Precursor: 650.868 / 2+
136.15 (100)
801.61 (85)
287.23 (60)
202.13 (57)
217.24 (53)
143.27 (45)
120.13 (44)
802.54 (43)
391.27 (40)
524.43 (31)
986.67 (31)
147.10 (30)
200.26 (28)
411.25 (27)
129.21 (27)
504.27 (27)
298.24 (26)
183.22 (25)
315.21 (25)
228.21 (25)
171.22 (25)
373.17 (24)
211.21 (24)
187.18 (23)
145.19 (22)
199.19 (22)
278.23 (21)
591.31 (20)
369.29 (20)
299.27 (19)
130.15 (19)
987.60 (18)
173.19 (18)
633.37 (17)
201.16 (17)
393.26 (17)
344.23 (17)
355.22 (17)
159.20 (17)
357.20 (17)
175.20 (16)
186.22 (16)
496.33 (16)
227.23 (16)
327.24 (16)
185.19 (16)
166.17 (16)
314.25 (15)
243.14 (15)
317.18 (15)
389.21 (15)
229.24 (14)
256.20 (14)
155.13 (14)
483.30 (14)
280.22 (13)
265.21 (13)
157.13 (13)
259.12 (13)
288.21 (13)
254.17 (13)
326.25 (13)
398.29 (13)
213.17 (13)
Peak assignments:
- 801.61: y7
- 287.23: a4
- 202.13: b3
- 802.54: y7 iso1
- 391.27: y3
- 986.67: y9
- 147.10: y1
- 129.21: y1-H2O
- 504.27: y4
- 315.21: b4
- 373.17: y3-H2O
- 145.19: b2
- 278.23: y2
- 591.31: y5
- 987.60: y9 iso1
- 344.23: a5
- 483.30: b6-NH3
Proposed sequence: SGGIGQPLSLLMK
P(correct): 99%
PTMs: none; Calculated mass: 1299.7221 Da; Bonds covered: 9 of 12

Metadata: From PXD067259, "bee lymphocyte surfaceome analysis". The analysed material came from Apis mellifera. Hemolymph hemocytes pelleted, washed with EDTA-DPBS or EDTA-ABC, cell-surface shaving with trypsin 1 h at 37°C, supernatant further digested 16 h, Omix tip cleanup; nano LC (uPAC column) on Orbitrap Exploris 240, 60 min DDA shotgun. Sample conditions: material: hemocytes; extract: cell-surface tryptic shaving peptides. enzyme=trypsin. Spectra from Orbitrap Exploris 240, fragmentation method HCD. MS2 resolution: low (0.5 m/z tolerance).